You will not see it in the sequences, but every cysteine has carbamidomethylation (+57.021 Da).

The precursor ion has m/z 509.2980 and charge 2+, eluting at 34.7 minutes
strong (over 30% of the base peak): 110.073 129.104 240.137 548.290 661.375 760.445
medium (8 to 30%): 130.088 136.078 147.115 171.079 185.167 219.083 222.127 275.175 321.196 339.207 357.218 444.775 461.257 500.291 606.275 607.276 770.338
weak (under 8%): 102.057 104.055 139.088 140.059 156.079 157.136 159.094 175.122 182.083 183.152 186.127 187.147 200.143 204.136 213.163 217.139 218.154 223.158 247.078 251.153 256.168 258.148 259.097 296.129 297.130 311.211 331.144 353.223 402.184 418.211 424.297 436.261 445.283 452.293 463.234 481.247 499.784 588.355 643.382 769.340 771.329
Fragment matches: 102.057 [a_1+], 129.104 [y_1-H2O+], 130.088 [y_1-NH3+], 147.115 [y_1+], 159.094 [imm(W)], 185.167 [VI-CO internal], 200.143 [y_2-H2O+], 213.163 [VI internal], 218.154 [y_2+], 240.137 [b_2-H2O+], 258.148 [b_2+], 275.175 [y_3+], 331.144 [SWG internal], 339.207 [b_3-H2O+], 357.218 [b_3+], 402.184 [SWGA internal], 436.261 [y_8-NH3++], 444.775 [y_8++], 452.293 [b_4-H2O+], 461.257 [y_4+], 500.291 [prec-H2O++], 548.290 [y_5+], 661.375 [y_6+], 760.445 [y_7+]
Best hit: EKVISWGAK
Certainty: very high
Modifications: none | Elemental formula: C47H76N12O13 | Mass error: +15.7 ppm | Share of listed intensity explained: 67% | Backbone bonds with an ion: 8 of 8 | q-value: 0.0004 | Neutral mass: 1016.581 Da

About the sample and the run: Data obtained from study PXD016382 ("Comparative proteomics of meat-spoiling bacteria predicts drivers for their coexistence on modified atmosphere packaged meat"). Cleavage enzyme: trypsin. How were the spectra acquired? On Q Exactive HF-X, using HCD.